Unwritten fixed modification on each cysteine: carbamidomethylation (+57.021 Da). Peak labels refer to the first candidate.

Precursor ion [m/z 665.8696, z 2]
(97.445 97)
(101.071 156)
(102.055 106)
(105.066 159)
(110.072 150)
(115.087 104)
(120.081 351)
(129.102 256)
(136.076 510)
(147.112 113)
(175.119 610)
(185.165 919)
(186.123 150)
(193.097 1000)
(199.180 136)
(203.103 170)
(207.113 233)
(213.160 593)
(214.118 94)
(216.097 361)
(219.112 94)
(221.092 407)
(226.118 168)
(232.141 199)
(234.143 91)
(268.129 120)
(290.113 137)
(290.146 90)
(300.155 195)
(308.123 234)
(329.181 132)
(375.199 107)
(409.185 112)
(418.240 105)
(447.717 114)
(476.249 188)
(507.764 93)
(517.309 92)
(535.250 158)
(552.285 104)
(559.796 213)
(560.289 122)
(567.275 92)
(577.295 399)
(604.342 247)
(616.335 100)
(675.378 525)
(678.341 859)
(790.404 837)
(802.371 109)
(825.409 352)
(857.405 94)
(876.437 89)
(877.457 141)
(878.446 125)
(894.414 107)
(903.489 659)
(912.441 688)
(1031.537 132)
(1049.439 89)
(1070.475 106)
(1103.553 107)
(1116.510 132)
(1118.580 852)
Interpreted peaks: 175.119 -> y1; 290.146 -> y2; 418.240 -> y3; 517.309 -> y4; 604.342 -> y5; 675.378 -> y6; 790.404 -> y7; 903.489 -> y8; 1118.580 -> y10; 559.796 -> y10^2; 616.335 -> y11^2; 213.160 -> b2; 507.764 -> y9-17^2; 185.165 -> a2; 300.155 -> internal LDA; 329.181 -> internal LSQ; 101.071 -> imm Q
Top candidate: VLSQLDASVKDR - 0.99
Elemental formula: C56H99N17O20
Calculated monoisotopic mass: 1329.7252 Da
Error: -0.4 ppm
Explained intensity: 39%
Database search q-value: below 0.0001
Protein: Myosin phosphatase Rho-interacting protein (Mprip, Q5SWZ5)
Location: 1816-1827
Organism: Mus musculus

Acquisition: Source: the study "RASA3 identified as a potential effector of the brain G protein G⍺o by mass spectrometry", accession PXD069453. Source organism: Mus musculus. Sample conditions: material: whole brain lysate immunoprecipitate; treatment: anti-Gαo IP, GTPγS; dose: 100 µM nucleotide; extract: gel plug in-gel tryptic digest. Protease for the digest: trypsin. Measured on Q Exactive Plus (HCD).